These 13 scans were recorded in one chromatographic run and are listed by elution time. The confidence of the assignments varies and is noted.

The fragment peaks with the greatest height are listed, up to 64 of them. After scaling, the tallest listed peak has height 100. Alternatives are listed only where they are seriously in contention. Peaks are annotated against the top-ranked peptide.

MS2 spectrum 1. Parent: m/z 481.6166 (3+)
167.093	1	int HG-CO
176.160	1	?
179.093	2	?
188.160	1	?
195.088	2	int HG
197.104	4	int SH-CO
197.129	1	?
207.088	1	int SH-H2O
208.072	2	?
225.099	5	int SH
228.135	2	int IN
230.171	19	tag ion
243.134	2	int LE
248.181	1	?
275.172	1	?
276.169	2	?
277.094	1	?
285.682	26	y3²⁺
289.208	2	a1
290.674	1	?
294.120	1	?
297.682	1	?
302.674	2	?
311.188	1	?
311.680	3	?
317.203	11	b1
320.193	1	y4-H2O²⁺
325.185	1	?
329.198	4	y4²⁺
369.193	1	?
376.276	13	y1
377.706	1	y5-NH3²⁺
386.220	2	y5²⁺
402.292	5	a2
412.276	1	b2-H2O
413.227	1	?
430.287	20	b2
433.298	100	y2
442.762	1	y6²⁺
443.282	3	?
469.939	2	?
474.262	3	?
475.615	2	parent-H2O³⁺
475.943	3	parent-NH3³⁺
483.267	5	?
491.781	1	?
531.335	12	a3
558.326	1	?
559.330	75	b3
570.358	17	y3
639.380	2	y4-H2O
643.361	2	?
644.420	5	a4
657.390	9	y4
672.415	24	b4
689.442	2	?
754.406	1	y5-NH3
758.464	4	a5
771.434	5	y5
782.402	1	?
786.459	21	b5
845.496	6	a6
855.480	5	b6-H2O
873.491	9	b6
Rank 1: [+229.1629]-SLEINSHGK[+229.1629]
Probability correct: 99%
Cleavages seen: 8 of 8
From protein: Apolipophorins (apolpp, Q9V496)

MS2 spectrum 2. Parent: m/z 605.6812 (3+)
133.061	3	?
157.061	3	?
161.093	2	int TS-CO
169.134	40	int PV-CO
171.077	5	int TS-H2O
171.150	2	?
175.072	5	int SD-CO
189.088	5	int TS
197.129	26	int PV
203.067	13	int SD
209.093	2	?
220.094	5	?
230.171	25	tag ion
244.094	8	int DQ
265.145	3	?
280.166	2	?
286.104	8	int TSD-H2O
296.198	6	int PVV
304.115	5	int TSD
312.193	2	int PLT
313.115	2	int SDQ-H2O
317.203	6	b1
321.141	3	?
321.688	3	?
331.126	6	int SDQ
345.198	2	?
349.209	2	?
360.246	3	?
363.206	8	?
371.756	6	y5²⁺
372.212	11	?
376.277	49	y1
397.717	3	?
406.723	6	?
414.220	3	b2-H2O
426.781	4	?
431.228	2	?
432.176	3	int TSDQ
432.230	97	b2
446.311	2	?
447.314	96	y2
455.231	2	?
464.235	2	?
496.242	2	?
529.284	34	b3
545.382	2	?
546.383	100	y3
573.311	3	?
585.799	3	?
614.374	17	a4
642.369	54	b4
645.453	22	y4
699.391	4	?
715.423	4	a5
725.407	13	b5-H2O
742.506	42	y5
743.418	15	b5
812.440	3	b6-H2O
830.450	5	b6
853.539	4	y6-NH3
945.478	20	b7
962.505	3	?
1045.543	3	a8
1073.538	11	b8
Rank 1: [+229.1629]-SDPLTSDQPVVAK[+229.1629]
Probability correct: 99%
Cleavages seen: 12 of 12
From protein: Bent, isoform F (bt, D1YSG0)

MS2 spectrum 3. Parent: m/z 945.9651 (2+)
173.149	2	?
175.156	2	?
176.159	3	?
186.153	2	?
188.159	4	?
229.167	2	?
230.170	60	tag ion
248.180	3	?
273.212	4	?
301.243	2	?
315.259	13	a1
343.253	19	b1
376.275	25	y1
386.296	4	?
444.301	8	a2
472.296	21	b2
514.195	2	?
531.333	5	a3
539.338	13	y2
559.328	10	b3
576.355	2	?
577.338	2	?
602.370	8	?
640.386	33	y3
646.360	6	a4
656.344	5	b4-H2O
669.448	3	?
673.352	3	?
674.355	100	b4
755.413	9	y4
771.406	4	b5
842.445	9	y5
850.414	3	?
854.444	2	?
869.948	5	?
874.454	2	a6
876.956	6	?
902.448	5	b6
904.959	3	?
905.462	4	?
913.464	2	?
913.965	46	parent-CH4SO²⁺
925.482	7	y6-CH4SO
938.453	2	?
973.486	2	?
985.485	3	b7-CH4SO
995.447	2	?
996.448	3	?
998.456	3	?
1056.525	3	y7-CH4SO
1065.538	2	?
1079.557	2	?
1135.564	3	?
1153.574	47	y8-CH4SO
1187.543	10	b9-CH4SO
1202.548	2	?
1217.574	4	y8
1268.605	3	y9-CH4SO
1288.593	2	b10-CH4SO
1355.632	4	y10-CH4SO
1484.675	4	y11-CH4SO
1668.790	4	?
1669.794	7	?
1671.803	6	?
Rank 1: [+229.1629]-LESDPMM[+15.9949]SDTYK[+229.1629]
Probability correct: 60%
Other contenders: [+229.1629]-LESDPM[+15.9949]MSDTYK[+229.1629] 40%
The fragments leave the site open.
From protein: Fasciclin-1 (Fas1, P10674)

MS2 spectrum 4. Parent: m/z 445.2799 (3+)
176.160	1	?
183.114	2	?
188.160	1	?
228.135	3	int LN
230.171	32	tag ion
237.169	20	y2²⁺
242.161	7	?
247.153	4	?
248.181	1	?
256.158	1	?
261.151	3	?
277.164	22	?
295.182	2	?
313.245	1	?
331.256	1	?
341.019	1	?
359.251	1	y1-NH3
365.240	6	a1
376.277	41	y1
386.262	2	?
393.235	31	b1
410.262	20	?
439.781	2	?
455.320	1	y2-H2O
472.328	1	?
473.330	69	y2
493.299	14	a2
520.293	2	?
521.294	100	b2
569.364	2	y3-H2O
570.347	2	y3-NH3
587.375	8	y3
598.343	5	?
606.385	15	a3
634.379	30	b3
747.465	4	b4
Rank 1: [+229.1629]-YQILNPK[+229.1629]
Probability correct: 99%
Cleavages seen: 6 of 6
From protein: Isoform 11c of Myosin heavy chain, muscle (Mhc, P05661-11)

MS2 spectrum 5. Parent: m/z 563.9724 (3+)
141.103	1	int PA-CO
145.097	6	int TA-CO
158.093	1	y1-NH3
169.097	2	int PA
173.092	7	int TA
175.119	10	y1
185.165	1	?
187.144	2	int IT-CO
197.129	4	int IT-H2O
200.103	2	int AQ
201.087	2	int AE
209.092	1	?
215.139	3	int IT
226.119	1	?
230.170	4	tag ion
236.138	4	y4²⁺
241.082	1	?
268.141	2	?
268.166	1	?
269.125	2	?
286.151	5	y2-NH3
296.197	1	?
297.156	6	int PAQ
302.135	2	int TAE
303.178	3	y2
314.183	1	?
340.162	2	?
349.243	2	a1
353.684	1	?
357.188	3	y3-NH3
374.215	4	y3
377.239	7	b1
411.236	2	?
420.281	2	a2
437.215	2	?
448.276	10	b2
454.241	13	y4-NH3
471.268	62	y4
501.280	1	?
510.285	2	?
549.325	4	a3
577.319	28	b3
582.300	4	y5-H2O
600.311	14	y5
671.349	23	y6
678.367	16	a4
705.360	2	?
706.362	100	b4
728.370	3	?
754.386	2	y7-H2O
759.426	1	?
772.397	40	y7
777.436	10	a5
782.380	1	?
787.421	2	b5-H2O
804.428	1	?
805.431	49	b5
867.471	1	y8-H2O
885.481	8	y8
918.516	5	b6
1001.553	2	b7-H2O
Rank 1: [+229.1629]-FAEEVITAEPAQR
Probability correct: 99%
Cleavages seen: 12 of 12

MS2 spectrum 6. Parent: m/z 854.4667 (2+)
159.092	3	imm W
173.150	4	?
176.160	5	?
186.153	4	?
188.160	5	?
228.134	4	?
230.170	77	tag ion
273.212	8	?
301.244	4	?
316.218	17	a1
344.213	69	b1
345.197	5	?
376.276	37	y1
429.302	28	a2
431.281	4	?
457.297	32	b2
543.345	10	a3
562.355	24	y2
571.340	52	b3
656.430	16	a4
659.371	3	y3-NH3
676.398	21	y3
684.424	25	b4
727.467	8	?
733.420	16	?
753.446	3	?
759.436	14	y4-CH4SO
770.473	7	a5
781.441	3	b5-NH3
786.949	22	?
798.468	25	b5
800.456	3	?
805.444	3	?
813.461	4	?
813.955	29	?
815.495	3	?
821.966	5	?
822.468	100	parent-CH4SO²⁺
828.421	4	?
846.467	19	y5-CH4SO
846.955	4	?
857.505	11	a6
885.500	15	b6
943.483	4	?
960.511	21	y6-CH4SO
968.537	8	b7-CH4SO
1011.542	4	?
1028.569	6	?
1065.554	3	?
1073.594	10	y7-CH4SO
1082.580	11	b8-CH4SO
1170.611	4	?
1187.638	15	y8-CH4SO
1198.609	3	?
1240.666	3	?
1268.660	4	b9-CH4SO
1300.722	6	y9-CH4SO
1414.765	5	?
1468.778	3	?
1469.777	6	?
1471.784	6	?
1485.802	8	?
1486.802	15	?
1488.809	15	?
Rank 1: [+229.1629]-NINLNSM[+15.9949]NWK[+229.1629]
Probability correct: 99%
Cleavages seen: 9 of 9
From protein: ATP synthase protein 8 (mt:ATPase8, P84345)

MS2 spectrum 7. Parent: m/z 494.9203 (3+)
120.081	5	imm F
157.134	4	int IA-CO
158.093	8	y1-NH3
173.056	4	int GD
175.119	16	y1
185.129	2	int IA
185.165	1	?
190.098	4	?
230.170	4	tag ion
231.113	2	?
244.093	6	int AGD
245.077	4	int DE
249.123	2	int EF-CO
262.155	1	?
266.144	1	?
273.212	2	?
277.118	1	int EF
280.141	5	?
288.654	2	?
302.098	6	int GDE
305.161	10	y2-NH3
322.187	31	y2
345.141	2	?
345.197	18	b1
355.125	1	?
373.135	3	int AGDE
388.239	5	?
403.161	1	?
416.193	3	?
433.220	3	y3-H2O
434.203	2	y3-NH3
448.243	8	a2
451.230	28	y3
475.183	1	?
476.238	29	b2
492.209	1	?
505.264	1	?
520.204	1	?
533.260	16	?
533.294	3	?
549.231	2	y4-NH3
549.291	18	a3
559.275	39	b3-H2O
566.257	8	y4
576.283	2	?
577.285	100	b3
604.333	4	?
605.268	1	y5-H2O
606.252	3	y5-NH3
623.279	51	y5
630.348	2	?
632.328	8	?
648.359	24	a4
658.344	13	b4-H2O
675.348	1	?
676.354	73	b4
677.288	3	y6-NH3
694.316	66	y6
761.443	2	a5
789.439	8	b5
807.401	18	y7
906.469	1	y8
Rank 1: [+229.1629]-DMTVIAGDEFR
Probability correct: 99%
Cleavages seen: 10 of 10
From protein: Bent, isoform F (bt, D1YSG0)

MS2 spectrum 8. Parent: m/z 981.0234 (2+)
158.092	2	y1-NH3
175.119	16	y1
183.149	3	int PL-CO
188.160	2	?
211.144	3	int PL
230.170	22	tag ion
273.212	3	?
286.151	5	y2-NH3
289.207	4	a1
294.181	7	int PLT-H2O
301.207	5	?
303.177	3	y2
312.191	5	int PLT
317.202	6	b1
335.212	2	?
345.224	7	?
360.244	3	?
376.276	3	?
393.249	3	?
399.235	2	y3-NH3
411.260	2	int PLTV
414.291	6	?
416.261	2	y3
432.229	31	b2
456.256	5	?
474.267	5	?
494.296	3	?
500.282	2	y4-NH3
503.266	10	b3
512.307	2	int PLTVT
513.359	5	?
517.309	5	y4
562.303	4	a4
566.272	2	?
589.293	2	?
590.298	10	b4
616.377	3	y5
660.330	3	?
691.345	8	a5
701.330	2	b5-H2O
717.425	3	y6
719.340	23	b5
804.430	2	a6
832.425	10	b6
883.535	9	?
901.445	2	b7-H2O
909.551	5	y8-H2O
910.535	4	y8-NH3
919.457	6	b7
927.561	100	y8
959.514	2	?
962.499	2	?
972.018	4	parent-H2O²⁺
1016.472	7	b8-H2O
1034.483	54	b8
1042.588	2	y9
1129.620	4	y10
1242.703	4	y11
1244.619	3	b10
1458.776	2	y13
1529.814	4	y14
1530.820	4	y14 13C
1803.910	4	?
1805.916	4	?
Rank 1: [+229.1629]-SDASELSDPLTVTLQR
Probability correct: 99%
Cleavages seen: 14 of 15
From protein: Myomesin and myosin binding protein (MnM, Q9VZT8)

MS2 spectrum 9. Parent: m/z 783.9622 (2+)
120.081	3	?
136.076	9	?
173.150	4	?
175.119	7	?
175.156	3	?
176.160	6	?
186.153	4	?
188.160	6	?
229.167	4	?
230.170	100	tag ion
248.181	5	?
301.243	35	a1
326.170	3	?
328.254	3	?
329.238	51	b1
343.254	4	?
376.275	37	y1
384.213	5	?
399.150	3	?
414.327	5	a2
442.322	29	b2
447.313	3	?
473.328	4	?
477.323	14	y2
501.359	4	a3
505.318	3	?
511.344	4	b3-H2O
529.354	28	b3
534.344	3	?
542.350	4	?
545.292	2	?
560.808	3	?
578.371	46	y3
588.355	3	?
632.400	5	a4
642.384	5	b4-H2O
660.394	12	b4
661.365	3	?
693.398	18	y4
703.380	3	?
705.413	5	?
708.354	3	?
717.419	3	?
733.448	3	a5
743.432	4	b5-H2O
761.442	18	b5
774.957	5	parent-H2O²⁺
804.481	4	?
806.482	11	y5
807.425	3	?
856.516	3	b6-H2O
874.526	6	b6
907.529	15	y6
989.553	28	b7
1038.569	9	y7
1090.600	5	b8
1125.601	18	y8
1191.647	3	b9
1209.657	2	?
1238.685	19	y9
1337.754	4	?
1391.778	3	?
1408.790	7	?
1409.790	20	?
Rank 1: [+229.1629]-VLSMTLDTTK[+229.1629]
Probability correct: 99%
Cleavages seen: 9 of 9
From protein: Proteasome subunit alpha type-4 (Prosalpha3, P18053)

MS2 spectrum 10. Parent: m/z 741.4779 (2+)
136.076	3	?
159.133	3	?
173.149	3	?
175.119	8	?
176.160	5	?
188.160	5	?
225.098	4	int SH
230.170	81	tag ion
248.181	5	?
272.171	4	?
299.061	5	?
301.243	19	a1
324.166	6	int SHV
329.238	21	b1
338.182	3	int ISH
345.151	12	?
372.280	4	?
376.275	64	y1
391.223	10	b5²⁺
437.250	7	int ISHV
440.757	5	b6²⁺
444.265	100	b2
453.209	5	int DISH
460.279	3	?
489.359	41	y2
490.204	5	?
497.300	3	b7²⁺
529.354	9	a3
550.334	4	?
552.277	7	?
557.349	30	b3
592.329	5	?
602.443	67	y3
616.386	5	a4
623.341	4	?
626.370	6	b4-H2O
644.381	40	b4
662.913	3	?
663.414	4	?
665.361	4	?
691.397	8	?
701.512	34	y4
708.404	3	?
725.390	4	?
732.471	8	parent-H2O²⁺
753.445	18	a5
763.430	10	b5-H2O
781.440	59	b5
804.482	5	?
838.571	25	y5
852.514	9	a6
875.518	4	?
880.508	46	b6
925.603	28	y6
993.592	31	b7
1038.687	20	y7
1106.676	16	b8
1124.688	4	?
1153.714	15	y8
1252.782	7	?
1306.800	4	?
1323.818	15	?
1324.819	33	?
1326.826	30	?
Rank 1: [+229.1629]-VDISHVLLK[+229.1629]
Probability correct: 99%
Cleavages seen: 8 of 8
From protein: Microtubule-associated protein futsch (futsch, Q9W596)

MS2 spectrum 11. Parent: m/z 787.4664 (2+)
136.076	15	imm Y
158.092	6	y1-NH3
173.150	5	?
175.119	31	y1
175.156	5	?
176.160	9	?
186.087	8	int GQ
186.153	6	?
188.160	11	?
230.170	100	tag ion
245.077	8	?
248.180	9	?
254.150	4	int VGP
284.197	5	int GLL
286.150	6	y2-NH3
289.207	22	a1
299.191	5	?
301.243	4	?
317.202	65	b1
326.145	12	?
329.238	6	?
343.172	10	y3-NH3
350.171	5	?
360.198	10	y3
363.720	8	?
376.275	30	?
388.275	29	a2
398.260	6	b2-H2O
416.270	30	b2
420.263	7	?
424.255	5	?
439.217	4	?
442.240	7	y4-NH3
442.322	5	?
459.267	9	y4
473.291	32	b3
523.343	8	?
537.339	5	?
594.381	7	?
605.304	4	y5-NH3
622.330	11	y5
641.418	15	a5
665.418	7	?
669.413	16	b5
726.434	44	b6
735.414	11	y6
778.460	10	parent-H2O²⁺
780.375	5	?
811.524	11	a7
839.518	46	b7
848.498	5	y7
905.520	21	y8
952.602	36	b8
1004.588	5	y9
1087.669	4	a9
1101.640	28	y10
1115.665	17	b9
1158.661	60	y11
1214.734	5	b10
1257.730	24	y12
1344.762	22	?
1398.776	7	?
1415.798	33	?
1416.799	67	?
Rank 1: [+229.1629]-SVGPVGLLYVGQR
Probability correct: 99%
Cleavages seen: 11 of 12
From protein: LD05256p (Ntan1, Q8MSD1)

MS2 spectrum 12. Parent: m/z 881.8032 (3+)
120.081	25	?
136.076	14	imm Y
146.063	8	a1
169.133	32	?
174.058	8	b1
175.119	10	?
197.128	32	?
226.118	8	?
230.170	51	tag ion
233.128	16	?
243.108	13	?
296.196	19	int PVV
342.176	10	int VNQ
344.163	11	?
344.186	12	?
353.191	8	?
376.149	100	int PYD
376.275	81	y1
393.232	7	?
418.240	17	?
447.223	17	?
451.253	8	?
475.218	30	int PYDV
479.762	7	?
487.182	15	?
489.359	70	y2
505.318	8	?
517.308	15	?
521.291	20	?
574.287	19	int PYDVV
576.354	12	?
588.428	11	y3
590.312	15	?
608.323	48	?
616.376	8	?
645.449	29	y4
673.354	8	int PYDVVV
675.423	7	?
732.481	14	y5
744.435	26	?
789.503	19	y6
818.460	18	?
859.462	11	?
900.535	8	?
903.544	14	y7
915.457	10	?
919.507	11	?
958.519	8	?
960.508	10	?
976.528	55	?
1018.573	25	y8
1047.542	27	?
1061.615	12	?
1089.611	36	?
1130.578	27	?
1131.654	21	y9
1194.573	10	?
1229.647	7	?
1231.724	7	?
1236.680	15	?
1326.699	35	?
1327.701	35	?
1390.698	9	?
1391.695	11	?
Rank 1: [+42.0106]-MEPYDVVVNQPVVIDNGSGVIK[+229.1629]
Probability correct: 90%
Cleavages seen: 10 of 21
From protein: Actin-related protein 1 (Arp1, P45889)

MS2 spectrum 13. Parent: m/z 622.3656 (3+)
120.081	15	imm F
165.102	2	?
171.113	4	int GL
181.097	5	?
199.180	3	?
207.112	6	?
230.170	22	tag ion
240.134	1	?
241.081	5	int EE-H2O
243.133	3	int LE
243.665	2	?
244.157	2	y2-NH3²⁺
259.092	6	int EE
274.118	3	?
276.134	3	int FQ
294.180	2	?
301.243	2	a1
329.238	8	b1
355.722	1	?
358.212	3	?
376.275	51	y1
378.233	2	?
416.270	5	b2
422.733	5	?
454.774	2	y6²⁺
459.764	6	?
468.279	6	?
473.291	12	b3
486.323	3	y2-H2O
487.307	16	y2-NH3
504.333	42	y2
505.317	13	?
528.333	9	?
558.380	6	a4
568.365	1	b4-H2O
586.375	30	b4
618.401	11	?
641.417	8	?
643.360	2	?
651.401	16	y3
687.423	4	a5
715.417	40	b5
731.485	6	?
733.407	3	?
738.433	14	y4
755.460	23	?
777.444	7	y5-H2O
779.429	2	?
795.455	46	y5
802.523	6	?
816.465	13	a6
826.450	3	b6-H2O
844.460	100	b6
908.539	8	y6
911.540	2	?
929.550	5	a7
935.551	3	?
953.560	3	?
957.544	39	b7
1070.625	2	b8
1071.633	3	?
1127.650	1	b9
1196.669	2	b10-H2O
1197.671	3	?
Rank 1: [+229.1629]-VSGLEELIGSFQK[+229.1629]
Probability correct: 99%
Cleavages seen: 12 of 12

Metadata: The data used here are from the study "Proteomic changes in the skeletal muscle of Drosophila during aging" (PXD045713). The sample comes from Drosophila melanogaster. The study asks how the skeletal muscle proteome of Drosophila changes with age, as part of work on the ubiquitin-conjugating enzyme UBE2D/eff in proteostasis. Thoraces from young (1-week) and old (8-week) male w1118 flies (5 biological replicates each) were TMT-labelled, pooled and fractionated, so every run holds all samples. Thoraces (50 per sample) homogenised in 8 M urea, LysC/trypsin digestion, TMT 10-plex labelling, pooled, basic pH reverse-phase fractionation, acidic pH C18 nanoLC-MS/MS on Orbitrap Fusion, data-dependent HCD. Experimental condition: run type: fraction series; strain: w1118; material: thorax (skeletal muscle), male; mixed conditions: age 1 week and 8 weeks; fraction: 9. Proteins were proteolysed with trypsin. Measured on Orbitrap Fusion (HCD).